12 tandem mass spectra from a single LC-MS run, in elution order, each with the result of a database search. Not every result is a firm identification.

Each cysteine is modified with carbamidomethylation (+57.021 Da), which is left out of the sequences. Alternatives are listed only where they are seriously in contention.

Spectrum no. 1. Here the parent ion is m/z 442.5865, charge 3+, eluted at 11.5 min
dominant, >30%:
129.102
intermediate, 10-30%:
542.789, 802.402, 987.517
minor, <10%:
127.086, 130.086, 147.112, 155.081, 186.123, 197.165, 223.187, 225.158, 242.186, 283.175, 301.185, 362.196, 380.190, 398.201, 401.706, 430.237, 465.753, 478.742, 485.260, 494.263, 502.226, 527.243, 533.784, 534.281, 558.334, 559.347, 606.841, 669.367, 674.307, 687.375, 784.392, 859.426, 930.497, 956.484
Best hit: IKPGKDETRPGK
Probability correct: 99%
Molecular formula: C57H100N18O18 | Theoretical neutral mass: 1324.7463 Da | Species: Mus musculus | Observed mass: 1324.738 Da | Stretches of unproven order: T8-R9, P10-G11
Ions assigned: 147.112: y_1, 301.185: y_3, 558.334: y_5, 687.375: y_6, 802.402: y_7, 401.706: y_7^2, 930.497: y_8, 465.753: y_8^2, 987.517: y_9, 494.263: y_9^2, 542.789: y_10^2, 362.196: y_10^3, 606.841: y_11^2, 242.186: b_2, 129.102: y_1-18, 130.086: y_1-17, 186.123: y_2-18, 283.175: y_3-18, 669.367: y_6-18, 784.392: y_7-18, 485.260: y_9-18^2, 533.784: y_10-18^2, 534.281: y_10-17^2, 225.158: b_2-17, 127.086: internal PG-28, 155.081: internal PG, 398.201: internal PGKD, 502.226: internal DETR, 527.243: internal PGKDE

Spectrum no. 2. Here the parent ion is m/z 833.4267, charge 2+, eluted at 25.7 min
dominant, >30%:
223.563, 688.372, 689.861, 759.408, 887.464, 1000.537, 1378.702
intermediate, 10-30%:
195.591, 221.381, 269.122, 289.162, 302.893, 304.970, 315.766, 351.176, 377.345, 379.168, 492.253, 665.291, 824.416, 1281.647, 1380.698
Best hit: ASQPSGHLQASQALNR isolated at M+1
Probability correct: 90%
Molecular formula: C68H113N25O24 | Theoretical neutral mass: 1663.8390 Da | Species: Mus musculus | Observed mass: 1664.839 Da (M+1 peak) | Stretches of unproven order: A1-Q3, S5-H7, S11-L14, N15-R16
Ions assigned: 289.162: y_2, 688.372: y_6, 759.408: y_7, 887.464: y_8, 1000.537: y_9, 1281.647: y_12, 1378.702: y_13, 689.861: y_13^2, 665.291: b_7, 269.122: b_3-18, 824.416: precursor-17^2, 379.168: internal PSGH, 492.253: internal PSGHL

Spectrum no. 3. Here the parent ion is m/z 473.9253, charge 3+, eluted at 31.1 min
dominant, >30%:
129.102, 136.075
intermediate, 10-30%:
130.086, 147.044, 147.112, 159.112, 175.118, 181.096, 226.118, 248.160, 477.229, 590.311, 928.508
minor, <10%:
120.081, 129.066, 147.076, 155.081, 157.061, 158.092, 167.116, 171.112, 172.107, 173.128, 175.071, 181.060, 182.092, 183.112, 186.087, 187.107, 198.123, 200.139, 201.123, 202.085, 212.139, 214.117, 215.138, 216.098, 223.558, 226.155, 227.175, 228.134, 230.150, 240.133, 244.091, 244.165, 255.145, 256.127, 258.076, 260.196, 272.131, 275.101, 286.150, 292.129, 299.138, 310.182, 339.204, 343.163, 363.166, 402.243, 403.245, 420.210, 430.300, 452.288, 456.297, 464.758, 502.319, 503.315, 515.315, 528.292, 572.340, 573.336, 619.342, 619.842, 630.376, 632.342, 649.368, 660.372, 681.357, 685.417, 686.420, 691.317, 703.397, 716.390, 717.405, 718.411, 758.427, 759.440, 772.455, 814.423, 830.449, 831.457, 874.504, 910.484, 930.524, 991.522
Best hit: YQAKPQLLGGDTK isolated at M+1
Probability correct: 99%
Molecular formula: C63H103N17O20 | Theoretical neutral mass: 1417.7565 Da | Species: Mus musculus | Observed mass: 1418.754 Da (M+1 peak) | Stretches of unproven order: Y1-Q2, G10-D11
Ions assigned: 147.112: y_1, 248.160: y_2, 420.210: y_4, 477.229: y_5, 590.311: y_6, 703.397: y_7, 831.457: y_8, 928.508: y_9, 464.758: y_9^2, 292.129: b_2, 363.166: b_3, 129.102: y_1-18, 130.086: y_1-17, 230.150: y_2-18, 814.423: y_8-17, 619.342: y_12-18^2, 619.842: y_12-17^2, 275.101: b_2-17, 286.150: b_5-17^2, 171.112: internal LG, 198.123: internal PQ-28, 200.139: internal AK, 226.118: internal PQ, 226.155: internal KP, 227.175: internal LL, 228.134: internal LGG, 339.204: internal PQL, 343.163: internal LGGD, 452.288: internal PQLL, 136.075: immonium Y

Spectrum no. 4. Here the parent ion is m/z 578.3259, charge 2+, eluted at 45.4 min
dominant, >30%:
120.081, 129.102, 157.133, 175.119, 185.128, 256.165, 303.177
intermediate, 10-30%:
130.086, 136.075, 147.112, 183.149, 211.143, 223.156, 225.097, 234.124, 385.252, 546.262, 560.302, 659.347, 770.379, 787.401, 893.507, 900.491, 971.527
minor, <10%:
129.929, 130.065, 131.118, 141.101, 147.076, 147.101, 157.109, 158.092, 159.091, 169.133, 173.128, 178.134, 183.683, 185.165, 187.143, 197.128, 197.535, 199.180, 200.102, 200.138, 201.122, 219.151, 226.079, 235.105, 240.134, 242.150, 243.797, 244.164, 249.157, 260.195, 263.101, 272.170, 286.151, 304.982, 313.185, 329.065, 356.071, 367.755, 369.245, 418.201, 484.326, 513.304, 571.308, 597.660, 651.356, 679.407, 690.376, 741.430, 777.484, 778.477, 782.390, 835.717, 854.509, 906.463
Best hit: ALALQLQN[+0.9840]QR
Probability correct: 99%
Molecular formula: C49H86N16O16 | Theoretical neutral mass: 1154.6408 Da | Species: Mus musculus | Observed mass: 1154.637 Da | Stretches of unproven order: A1-L2
Ions assigned: 175.119: y_1, 303.177: y_2, 418.201: y_3, 546.262: y_4, 659.347: y_5, 787.401: y_6, 900.491: y_7, 971.527: y_8, 185.128: b_2, 256.165: b_3, 369.245: b_4, 157.109: y_1-18, 158.092: y_1-17, 286.151: y_2-17, 770.379: y_6-17, 157.133: a_2, 242.150: internal LQ, 313.185: internal ALQ

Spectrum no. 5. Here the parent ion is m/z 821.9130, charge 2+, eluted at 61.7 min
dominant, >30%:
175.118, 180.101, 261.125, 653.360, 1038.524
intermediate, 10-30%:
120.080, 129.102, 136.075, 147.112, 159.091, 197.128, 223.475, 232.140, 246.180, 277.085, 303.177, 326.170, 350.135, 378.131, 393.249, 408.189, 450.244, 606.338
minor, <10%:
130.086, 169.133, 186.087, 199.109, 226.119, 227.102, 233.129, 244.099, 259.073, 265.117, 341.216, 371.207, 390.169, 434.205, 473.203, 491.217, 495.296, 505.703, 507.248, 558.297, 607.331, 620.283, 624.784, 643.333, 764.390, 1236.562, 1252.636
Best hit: LM[+15.9949]ETLGQAEPYFVK isolated at M+1
Probability correct: 99%
Molecular formula: C75H116N16O23S | Theoretical neutral mass: 1640.8120 Da | Species: Mus musculus | Observed mass: 1641.811 Da (M+1 peak) | Stretches of unproven order: L1-M2, G6-E9, P10-Y11
Ions assigned: 147.112: y_1, 246.180: y_2, 393.249: y_3, 653.360: y_5, 1038.524: y_9, 1252.636: y_11, 261.125: b_2, 390.169: b_3, 491.217: b_4, 129.102: y_1-18, 130.086: y_1-17, 764.390: y_6-18, 197.128: b_2-64, 326.170: b_3-64, 473.203: b_4-18, 233.129: a_2, 378.131: internal M[+15.9949]ET, 408.189: internal PYF, 120.080: immonium F, 136.075: immonium Y

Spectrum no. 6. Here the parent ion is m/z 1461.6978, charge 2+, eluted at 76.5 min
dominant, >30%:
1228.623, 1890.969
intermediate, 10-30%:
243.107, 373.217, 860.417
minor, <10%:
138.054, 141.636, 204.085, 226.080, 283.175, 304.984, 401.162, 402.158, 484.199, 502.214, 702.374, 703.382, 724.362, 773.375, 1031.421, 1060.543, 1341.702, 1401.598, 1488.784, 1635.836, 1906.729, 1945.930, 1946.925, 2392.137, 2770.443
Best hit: NQGETPTSDTPGTFFLPASLSANNTPTR isolated at M+1
Probability correct: 90%
Molecular formula: C125H193N35O46 | Theoretical neutral mass: 2920.3839 Da | Species: Mus musculus | Observed mass: 2921.381 Da (M+1 peak) | Stretches of unproven order: N1-Q2, G3-T10, P11-T13, P17-L20, S21-T25, P26-R28
Ions assigned: 373.217: y_3, 860.417: y_8, 1228.623: y_12, 1341.702: y_13, 1488.784: y_14, 1635.836: y_15, 1890.969: y_18, 243.107: b_2, 1031.421: b_10, 226.080: b_2-17, 401.162: internal PTSD, 502.214: internal PTSDT

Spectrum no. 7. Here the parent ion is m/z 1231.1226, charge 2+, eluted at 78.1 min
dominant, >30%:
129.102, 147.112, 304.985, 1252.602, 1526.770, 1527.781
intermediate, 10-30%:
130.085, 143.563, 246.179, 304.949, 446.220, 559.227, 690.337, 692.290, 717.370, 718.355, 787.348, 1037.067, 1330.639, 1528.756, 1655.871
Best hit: SSTGLMDIKPVGWEQIGGLEDVK isolated at M+2
Probability correct: 90%
Molecular formula: C108H175N27O36S | Theoretical neutral mass: 2458.2414 Da | Species: Mus musculus | Observed mass: 2460.231 Da (M+2 peak) | Stretches of unproven order: S1-L5, M6-D7, I8-K9, P10-V11, G12-I16, G17-D21
Ions assigned: 147.112: y_1, 246.179: y_2, 717.370: y_7, 1330.639: y_12, 1526.770: y_14, 446.220: b_5, 692.290: b_7, 129.102: y_1-18, 130.085: y_1-17, 1527.781: y_14 isotope

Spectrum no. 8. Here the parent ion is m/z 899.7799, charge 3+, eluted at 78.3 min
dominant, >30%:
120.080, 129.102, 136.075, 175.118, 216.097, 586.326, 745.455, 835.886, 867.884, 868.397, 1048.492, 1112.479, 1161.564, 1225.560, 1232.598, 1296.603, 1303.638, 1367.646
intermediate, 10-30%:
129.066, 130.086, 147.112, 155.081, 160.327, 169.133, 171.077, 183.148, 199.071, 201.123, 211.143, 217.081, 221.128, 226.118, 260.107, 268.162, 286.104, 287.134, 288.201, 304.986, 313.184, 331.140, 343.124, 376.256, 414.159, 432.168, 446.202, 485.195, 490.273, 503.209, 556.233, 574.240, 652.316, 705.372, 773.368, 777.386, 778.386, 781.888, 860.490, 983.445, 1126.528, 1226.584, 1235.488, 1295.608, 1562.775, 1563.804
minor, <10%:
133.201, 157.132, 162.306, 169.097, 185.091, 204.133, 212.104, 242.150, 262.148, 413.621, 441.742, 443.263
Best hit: MAGALVDESLFPAVNTDEHLPNLSR isolated at M+1
Probability correct: 90%
Molecular formula: C117H186N32O39S | Theoretical neutral mass: 2695.3276 Da | Species: Mus musculus | Observed mass: 2696.318 Da (M+1 peak) | Stretches of unproven order: M1-G3, L5-F11, P12-V14, N15-L20, P21-N22
Ions assigned: 175.118: y_1, 262.148: y_2, 586.326: y_5, 1295.608: y_11, 1562.775: y_14, 781.888: y_14^2, 260.107: b_3, 331.140: b_4, 1161.564: b_22^2, 773.368: y_14-17^2, 120.080: immonium F, 1296.603: y_11 isotope

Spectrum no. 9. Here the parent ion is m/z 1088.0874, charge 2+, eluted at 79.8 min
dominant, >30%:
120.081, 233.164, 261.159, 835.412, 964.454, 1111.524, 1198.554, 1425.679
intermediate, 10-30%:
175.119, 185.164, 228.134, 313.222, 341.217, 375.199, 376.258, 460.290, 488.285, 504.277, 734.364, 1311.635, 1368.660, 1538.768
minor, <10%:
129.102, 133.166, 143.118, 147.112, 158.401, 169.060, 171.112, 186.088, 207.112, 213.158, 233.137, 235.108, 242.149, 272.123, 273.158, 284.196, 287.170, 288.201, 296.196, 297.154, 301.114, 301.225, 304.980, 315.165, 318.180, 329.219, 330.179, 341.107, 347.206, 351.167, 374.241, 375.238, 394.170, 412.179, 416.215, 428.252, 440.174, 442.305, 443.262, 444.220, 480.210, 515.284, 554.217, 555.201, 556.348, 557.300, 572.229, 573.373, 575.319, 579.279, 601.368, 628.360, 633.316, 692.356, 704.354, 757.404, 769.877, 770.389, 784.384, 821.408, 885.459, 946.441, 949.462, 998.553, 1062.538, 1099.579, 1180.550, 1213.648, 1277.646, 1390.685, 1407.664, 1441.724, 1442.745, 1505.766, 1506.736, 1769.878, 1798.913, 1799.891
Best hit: no confident match
Observed mass: 2174.160 Da

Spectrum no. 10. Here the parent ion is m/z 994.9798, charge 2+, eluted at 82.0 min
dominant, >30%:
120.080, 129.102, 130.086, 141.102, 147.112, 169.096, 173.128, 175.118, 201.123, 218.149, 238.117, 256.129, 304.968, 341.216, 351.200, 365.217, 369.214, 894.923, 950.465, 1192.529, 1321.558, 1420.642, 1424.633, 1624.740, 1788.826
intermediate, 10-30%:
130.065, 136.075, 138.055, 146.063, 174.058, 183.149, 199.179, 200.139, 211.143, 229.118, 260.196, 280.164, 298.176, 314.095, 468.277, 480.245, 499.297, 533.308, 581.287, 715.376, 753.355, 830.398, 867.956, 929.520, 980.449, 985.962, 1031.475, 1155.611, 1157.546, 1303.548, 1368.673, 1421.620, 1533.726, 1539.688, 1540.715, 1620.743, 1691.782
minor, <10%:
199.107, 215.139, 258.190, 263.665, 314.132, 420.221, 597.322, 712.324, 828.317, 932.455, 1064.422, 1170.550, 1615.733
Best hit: SLPASLVEPDFVMTDFAK, carrying a sodium ion in place of a proton (+21.982 Da) at an undetermined site
Probability correct: 90%
Species: Mus musculus | Observed mass: 1987.945 Da
Ions assigned: 147.112: y_1, 218.149: y_2, 365.217: y_3, 480.245: y_4, 581.287: y_5, 712.324: y_6, 1192.529: y_10, 1321.558: y_11, 1420.642: y_12, 1533.726: y_13, 1620.743: y_14, 1691.782: y_15, 1788.826: y_16, 894.923: y_16^2, 201.123: b_2, 298.176: b_3, 369.214: b_4, 1624.740: b_15, 129.102: y_1-18, 130.086: y_1-17, 200.139: y_2-18, 1303.548: y_11-18, 280.164: b_3-18, 351.200: b_4-18, 173.128: a_2, 341.216: a_4, 985.962: precursor-18^2, 141.102: internal PA-28, 169.096: internal PA, 183.149: internal LP-28, 211.143: internal LP, 229.118: internal VE, 238.117: internal PAS-18, 256.129: internal PAS, 468.277: internal PASLV, 597.322: internal PASLVE, 120.080: immonium F

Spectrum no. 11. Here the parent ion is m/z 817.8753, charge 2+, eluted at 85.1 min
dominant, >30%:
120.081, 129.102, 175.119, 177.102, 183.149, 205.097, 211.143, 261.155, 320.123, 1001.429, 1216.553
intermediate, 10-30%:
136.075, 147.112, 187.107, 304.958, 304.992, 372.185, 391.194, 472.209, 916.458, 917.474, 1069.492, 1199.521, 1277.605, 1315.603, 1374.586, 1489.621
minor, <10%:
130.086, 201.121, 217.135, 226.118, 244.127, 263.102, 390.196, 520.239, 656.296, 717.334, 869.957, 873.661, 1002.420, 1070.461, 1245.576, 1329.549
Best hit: GFDVFNALDLMENK with a sodium ion in place of a proton (+21.982 Da) (unlocalised)
Probability correct: 90%
Observed mass: 1633.736 Da
Ions assigned: 147.112: y_1, 261.155: y_2, 390.196: y_3, 1069.492: y_9, 1216.553: y_10, 205.097: b_2, 320.123: b_3, 1001.429: b_9, 1374.586: b_12, 129.102: y_1-18, 130.086: y_1-17, 244.127: y_2-17, 372.185: y_3-18, 1199.521: y_10-17, 177.102: a_2, 263.102: internal FD, 120.081: immonium F

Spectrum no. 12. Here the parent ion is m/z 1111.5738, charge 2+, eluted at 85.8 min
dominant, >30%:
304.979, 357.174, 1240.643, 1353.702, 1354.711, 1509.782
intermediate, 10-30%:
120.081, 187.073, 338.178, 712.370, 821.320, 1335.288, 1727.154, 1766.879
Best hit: LGDAVEQGVIN[+0.9840]NSVLGYFIGR
Probability correct: 45%
Not ruled out: LGDAVEQGVINN[+0.9840]SVLGYFIGR, probability 40%; something unlisted, probability 15%
Species: Mus musculus | Observed mass: 2221.133 Da
Ions assigned for the first candidate: 712.370: y_6, 1240.643: y_11, 1353.702: y_12, 1509.782: y_14, 1766.879: y_16, 357.174: b_4, 120.081: immonium F, 1354.711: y_12 isotope

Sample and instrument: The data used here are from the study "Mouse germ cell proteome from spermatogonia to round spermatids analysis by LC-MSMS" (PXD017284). The sample was obtained from Mus musculus. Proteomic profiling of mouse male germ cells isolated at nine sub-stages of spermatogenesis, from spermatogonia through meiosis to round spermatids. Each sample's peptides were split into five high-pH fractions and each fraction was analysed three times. Sample conditions: material: male germ cells; fraction: fraction 3. Protein cleavage by trypsin. Instrument = Q Exactive HF; fragmentation = HCD.